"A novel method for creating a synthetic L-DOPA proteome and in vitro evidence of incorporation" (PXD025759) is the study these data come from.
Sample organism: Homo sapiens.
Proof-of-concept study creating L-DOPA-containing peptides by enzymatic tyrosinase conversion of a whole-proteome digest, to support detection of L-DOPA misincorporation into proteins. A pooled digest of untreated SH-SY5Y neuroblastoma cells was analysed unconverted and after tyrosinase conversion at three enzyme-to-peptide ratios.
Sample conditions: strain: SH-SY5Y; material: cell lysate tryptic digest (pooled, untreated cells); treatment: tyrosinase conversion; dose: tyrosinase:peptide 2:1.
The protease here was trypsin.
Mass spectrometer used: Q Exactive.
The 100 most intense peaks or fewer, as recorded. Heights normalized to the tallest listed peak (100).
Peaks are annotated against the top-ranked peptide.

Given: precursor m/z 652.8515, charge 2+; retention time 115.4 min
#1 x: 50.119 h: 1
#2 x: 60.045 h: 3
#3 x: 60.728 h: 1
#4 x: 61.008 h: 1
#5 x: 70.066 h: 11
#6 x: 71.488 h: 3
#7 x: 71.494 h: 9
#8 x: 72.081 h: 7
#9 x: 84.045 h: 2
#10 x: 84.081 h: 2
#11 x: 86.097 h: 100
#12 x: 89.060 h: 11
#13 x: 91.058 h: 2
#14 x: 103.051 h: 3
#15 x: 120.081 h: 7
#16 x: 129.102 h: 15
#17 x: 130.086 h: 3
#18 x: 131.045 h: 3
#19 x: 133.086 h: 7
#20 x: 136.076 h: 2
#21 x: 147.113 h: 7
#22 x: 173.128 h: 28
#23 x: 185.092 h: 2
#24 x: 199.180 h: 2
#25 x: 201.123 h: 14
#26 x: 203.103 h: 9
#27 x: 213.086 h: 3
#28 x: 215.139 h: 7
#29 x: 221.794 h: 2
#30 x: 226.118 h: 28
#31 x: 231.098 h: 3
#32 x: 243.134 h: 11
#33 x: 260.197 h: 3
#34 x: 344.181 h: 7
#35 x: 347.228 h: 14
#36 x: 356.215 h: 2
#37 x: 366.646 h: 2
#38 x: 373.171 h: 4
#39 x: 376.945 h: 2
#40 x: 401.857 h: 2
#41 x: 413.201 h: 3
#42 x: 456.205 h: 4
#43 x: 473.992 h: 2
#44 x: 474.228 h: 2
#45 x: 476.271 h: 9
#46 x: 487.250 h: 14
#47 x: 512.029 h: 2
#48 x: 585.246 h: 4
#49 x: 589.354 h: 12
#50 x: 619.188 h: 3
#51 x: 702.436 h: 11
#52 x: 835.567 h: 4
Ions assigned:
147.11 → y1+ +K
260.20 → y2+ +L
347.23 → y3+ +S
476.27 → y4+ +E
589.35 → y5+ +L
702.44 → y6+ +I
131.05 → b1+ +[+43.0058]-S
373.17 → b3+ +LE
129.10 → y1-H2O+
130.09 → y1-NH3+
226.12 → b2-H2O+
456.21 → b4-H2O+
585.25 → b5-H2O+
103.05 → a1+
173.13 → int SL-CO
201.12 → int SL
203.10 → int ET-CO
213.09 → int ET-H2O
215.14 → int LE-CO
231.10 → int ET
243.13 → int LE
344.18 → int LET
356.22 → int EIL
60.05 → imm(S)
84.05 → imm(E-H2O)
84.08 → imm(K-NH3)
86.10 → imm(L/I)
Top hit: [+43.0058]-SLETEILESLK
P(correct): 90%
Mass error: +1.0 ppm
Share of listed intensity explained: 75%
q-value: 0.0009
Source protein: Nestin (NES, P48681)
Position in protein: 820-830
Neutral mass: 1303.688 Da